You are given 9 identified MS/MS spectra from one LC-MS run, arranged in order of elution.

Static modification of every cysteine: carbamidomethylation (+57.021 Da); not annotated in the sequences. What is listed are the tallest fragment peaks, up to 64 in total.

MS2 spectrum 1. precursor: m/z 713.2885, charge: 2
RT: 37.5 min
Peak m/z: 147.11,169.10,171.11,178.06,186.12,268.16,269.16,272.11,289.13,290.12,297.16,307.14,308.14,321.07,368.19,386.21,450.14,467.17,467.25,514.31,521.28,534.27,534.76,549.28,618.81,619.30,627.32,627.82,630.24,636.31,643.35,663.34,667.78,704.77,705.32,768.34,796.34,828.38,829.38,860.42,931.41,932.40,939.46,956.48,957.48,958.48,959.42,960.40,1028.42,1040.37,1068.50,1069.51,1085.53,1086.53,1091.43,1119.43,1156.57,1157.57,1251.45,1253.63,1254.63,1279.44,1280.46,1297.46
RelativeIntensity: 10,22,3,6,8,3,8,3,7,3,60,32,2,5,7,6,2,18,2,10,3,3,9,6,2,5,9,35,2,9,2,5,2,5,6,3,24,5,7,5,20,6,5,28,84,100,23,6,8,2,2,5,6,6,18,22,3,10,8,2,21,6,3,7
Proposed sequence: RTQYSCYCCK 0.99
Elemental formula: C57H88N18O19S3
Share of listed intensity explained: 23%
Protein: Testin (TES, Q9UGI8)
Residues: 231-240
Peak identities:
| m/z | ion |
|---|---|
| 147.11 | y1 |
| 289.13 | y2-H2O |
| 290.12 | y2-NH3 |
| 307.14 | y2 |
| 386.21 | b3 |
| 450.14 | y3-NH3 |
| 467.17 | y3 |
| 521.28 | a4 |
| 549.28 | b4 |
| 630.24 | y4 |
| 636.31 | b5 |
| 704.77 | precursor-NH3++ |
| 796.34 | b6 |
| 1040.37 | y7 |
| 1091.43 | a8 |
| 1119.43 | b8 |
| 1251.45 | y9-H2O |

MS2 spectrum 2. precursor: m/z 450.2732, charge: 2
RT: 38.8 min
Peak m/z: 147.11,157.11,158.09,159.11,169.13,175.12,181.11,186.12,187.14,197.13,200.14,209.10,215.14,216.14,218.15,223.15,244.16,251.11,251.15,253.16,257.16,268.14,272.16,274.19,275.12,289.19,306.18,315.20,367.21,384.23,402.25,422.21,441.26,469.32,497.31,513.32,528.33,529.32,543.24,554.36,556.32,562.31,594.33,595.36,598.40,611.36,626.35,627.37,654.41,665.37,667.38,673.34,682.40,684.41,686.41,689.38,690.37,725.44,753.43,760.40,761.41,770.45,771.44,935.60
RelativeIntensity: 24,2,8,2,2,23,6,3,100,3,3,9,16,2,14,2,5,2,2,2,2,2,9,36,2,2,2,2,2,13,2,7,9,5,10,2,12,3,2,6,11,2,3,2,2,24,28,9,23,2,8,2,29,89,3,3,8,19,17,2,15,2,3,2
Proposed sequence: RLNINAAK 0.98
Elemental formula: C38H70N14O11
Share of listed intensity explained: 31%
Protein: Adenosine deaminase (ADA, P00813)
Residues: 324-331
Peak identities:
| m/z | ion |
|---|---|
| 147.11 | y1 |
| 200.14 | y2-H2O |
| 218.15 | y2 |
| 253.16 | b2-NH3 |
| 272.16 | y3-NH3 |
| 289.19 | y3 |
| 306.18 | b5++ |
| 367.21 | b3-NH3 |
| 384.23 | b3 |
| 469.32 | a4 |
| 497.31 | b4 |
| 594.33 | b5-NH3 |
| 611.36 | b5 |
| 654.41 | a6 |
| 665.37 | b6-NH3 |
| 682.40 | b6 |
| 725.44 | a7 |
| 753.43 | b7 |

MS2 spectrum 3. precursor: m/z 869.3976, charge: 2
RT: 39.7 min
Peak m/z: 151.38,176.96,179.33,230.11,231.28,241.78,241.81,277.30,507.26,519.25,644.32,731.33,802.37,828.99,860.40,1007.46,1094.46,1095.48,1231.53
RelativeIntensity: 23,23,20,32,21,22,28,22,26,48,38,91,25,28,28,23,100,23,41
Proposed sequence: SSTSRPDAYEHTQMK 0.90
Elemental formula: C71H112N22O27S
Share of listed intensity explained: 53%
Protein: B-cell receptor-associated protein 29 (BCAP29, Q9UHQ4)
Residues: 82-96
Peak identities:
| m/z | ion |
|---|---|
| 230.11 | int(TQ) |
| 507.26 | y4 |
| 519.25 | b5 |
| 644.32 | y5 |
| 731.33 | b7 |
| 802.37 | b8 |
| 860.40 | precursor-H2O++ |
| 1007.46 | y8 |
| 1231.53 | b11 |

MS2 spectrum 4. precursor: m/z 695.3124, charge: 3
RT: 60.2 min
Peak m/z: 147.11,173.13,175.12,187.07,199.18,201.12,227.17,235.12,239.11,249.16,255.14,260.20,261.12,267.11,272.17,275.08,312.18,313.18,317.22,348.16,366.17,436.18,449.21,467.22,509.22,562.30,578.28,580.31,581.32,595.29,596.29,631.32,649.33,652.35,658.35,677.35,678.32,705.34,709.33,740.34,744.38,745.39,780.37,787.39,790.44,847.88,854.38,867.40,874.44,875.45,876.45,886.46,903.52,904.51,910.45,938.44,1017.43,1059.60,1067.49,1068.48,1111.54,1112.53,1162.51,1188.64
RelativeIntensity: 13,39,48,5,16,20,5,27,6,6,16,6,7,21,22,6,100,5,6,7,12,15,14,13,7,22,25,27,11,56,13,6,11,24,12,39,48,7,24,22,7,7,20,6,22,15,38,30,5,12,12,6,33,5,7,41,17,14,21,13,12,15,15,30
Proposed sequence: HEVTICNYEASANPADHR 0.99
Elemental formula: C86H130N28O31S
Share of listed intensity explained: 52%
Protein: PITH domain-containing protein 1 (PITHD1, Q9GZP4)
Residues: 182-199
Peak identities:
| m/z | ion |
|---|---|
| 173.13 | int(VT-CO) |
| 175.12 | y1 |
| 187.07 | int(AD) |
| 201.12 | int(VT) |
| 239.11 | a2 |
| 267.11 | b2 |
| 275.08 | int(CN) |
| 312.18 | y2 |
| 348.16 | b3-H2O |
| 366.17 | b3 |
| 449.21 | b4-H2O |
| 467.22 | b4 |
| 509.22 | b8++ |
| 562.30 | b5-H2O |
| 580.31 | b5 |
| 595.29 | y5 |
| 709.33 | y6 |
| 740.34 | b6 |
| 780.37 | y7 |
| 854.38 | b7 |
| 867.40 | y8 |
| 938.44 | y9 |
| 1017.43 | b8 |
| 1067.49 | y10 |

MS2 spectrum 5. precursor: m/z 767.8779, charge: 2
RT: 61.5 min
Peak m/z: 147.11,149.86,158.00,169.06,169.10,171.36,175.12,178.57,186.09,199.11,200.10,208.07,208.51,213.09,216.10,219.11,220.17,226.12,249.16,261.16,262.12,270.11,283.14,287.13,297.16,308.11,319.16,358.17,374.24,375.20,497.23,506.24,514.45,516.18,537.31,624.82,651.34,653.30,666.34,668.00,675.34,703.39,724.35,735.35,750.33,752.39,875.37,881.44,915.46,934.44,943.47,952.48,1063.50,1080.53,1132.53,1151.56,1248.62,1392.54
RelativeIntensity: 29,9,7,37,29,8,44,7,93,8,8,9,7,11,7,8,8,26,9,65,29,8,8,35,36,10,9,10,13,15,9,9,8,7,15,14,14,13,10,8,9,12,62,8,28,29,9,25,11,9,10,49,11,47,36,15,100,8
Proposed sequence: GQTPAQAETNYLNK 0.99
Elemental formula: C65H103N19O24
Share of listed intensity explained: 59%
Protein: Band 4.1-like protein 5 (EPB41L5, Q9HCM4)
Residues: 210-223
Peak identities:
| m/z | ion |
|---|---|
| 147.11 | y1 |
| 169.06 | b2-NH3 |
| 169.10 | int(PA) |
| 186.09 | b2 |
| 199.11 | int(TP) |
| 200.10 | int(AQ) |
| 216.10 | int(TN) |
| 261.16 | y2 |
| 270.11 | b3-NH3 |
| 287.13 | b3 |
| 297.16 | int(PAQ) |
| 374.24 | y3 |
| 497.23 | int(PAQAE) |
| 537.31 | y4 |
| 624.82 | y11++ |
| 651.34 | y5 |
| 675.34 | y12++ |
| 752.39 | y6 |
| 881.44 | y7 |
| 952.48 | y8 |
| 1063.50 | y9-NH3 |
| 1080.53 | y9 |
| 1151.56 | y10 |
| 1248.62 | y11 |

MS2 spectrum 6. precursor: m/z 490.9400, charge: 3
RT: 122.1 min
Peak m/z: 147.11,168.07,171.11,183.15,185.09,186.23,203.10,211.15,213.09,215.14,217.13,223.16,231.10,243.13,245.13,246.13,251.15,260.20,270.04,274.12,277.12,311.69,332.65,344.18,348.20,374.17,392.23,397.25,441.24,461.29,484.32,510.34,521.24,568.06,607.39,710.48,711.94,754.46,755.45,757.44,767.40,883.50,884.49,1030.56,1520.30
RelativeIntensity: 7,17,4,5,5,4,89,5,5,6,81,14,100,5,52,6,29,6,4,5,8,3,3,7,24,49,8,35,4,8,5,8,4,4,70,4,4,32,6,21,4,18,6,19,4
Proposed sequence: TEIPFEFPLHLK 0.99
Elemental formula: C72H107N15O18
Share of listed intensity explained: 84%
Protein: Vacuolar protein sorting-associated protein 26C (VPS26C, O14972)
Residues: 89-100
Peak identities:
| m/z | ion |
|---|---|
| 147.11 | y1 |
| 183.15 | int(IP-CO) |
| 203.10 | a2 |
| 211.15 | int(IP) |
| 213.09 | b2-H2O |
| 215.14 | int(EI-CO) |
| 217.13 | int(PF-CO) |
| 223.16 | int(LH-CO) |
| 231.10 | b2 |
| 243.13 | int(EI) |
| 245.13 | int(PF) |
| 251.15 | int(LH) |
| 260.20 | y2 |
| 277.12 | int(FE) |
| 344.18 | b3 |
| 348.20 | int(PLH) |
| 374.17 | int(PFE) |
| 397.25 | y3 |
| 461.29 | int(PLHL) |
| 510.34 | y4 |
| 607.39 | y5 |
| 754.46 | y6 |
| 883.50 | y7 |
| 1030.56 | y8 |

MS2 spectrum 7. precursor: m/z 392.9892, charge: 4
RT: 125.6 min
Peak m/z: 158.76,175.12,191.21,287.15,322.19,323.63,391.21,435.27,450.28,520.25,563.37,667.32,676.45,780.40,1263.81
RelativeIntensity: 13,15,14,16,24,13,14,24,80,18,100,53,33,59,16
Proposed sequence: LSFREFLLIFRK 0.90
Elemental formula: C77H121N19O16
Share of listed intensity explained: 62%
Protein: EF-hand domain-containing protein D2 (EFHD2, Q96C19)
Residues: 148-159
Peak identities:
| m/z | ion |
|---|---|
| 391.21 | int(SFR) |
| 450.28 | y3 |
| 520.25 | int(SFRE) |
| 563.37 | y4 |
| 676.45 | y5 |
| 780.40 | b6 |

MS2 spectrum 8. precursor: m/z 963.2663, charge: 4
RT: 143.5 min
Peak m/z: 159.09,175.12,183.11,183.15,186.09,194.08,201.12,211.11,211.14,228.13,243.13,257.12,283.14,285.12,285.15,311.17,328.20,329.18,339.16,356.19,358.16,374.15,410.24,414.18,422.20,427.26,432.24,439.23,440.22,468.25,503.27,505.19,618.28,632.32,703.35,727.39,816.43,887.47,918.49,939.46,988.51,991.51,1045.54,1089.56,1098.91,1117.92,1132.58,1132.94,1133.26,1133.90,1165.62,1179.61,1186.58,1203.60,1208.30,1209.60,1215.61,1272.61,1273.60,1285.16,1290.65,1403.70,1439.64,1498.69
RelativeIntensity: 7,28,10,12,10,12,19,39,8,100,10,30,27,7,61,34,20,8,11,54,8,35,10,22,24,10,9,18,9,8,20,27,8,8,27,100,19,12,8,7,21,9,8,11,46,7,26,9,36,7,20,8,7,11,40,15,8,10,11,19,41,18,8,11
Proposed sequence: VQGAVTPLLASMISFIDRDGNLELLTRPDTPPWAR 0.90
Elemental formula: C172H277N47O51S
Share of listed intensity explained: 55%
Protein: E3 ubiquitin-protein ligase RNF213 (RNF213, Q63HN8)
Residues: 3628-3662
Peak identities:
| m/z | ion |
|---|---|
| 159.09 | Imm-W |
| 175.12 | y1 |
| 183.11 | int(VT-H2O) |
| 183.15 | int(PL-CO) |
| 186.09 | int(QG) |
| 201.12 | int(VT) |
| 211.11 | b2-NH3 |
| 211.14 | int(PL) |
| 228.13 | b2 |
| 243.13 | int(LE) |
| 257.12 | int(QGA) |
| 285.15 | b3 |
| 328.20 | a4 |
| 329.18 | int(GAVT) |
| 339.16 | b4-NH3 |
| 356.19 | b4 |
| 432.24 | y3 |
| 727.39 | y6 |
| 918.49 | y16++ |
| 939.46 | y8 |
| 1045.54 | y18-NH3++ |
| 1098.91 | y29+++ |
| 1132.58 | y30+++ |
| 1165.62 | y31+++ |
| 1208.30 | y33+++ |
| 1285.16 | y22++ |

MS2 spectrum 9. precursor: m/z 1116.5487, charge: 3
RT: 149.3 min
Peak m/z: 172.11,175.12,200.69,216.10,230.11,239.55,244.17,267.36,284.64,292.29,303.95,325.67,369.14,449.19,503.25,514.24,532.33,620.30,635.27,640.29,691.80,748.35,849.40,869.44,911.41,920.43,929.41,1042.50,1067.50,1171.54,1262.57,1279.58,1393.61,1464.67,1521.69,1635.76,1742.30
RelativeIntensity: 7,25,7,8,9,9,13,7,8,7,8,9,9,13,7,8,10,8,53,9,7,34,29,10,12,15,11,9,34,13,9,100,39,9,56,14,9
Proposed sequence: QAGELDESVLELTSQILGANPDFATLWNCR 0.90
Elemental formula: C145H227N39O50S
Share of listed intensity explained: 69%
Protein: Geranylgeranyl transferase type-2 subunit alpha (RABGGTA, Q92696)
Residues: 40-69
Peak identities:
| m/z | ion |
|---|---|
| 172.11 | a2 |
| 175.12 | y1 |
| 216.10 | int(SQ) |
| 369.14 | b4-NH3 |
| 449.19 | y3 |
| 635.27 | y4 |
| 640.29 | y10++ |
| 748.35 | y5 |
| 849.40 | y6 |
| 911.41 | b9-H2O |
| 920.43 | y7 |
| 929.41 | b9 |
| 1042.50 | b10 |
| 1067.50 | y8 |
| 1171.54 | b11 |
| 1279.58 | y10 |
| 1464.67 | y12 |
| 1521.69 | y13 |

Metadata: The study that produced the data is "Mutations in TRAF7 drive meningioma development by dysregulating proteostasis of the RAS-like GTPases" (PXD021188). The biological source of the sample is Homo sapiens. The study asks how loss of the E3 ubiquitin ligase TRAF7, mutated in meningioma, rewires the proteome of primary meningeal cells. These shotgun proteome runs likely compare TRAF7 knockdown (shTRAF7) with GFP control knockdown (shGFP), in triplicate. Conditions of this sample: material: primary meningeal cells; extract: tryptic digest, total proteome. Enzyme: trypsin. Source instrument: Q Exactive HF.